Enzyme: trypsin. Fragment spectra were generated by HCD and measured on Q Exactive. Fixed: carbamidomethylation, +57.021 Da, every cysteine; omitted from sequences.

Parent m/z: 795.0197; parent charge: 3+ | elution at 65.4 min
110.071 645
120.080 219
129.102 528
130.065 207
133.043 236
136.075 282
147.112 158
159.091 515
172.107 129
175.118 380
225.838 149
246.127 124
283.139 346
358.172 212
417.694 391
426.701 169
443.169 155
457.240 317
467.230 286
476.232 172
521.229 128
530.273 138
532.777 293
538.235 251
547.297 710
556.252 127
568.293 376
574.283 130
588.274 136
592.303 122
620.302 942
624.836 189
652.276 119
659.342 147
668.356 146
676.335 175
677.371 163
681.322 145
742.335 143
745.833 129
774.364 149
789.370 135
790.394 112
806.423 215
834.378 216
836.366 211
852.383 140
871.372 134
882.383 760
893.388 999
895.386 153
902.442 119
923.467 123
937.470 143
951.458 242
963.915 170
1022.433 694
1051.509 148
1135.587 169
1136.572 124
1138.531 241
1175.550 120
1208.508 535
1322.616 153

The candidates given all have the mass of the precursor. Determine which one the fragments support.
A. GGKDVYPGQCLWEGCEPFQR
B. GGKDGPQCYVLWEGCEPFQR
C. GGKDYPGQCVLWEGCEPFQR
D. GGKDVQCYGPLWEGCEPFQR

Answer: A, GGKDVYPGQCLWEGCEPFQR. Count of matched b and y ions: 18 for A, 13 for B, 14 for C and 15 for D.

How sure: confident
Marked peaks:
- immonium F, 120.08
- immonium C(cam), 133.04
- immonium Y, 136.08
- immonium W, 159.09
- y1, 175.12
- int(PGQ), 283.14
- b4, 358.17
- int(PGQC), 443.17
- b5, 457.24
- y4-NH3, 530.27
- y4, 547.30
- int(PGQCL), 556.25
- b11 2+, 588.27
- a6, 592.30
- b6, 620.30
- y5, 676.34
- b12 2+, 681.32
- int(PGQCLW), 742.34
- b13 2+, 745.83
- b8, 774.36
- y6, 836.37
- y14 2+, 882.38
- y7, 893.39
- b9, 902.44
- y15 2+, 963.92
- y8, 1022.43
- b11, 1175.55
- y9, 1208.51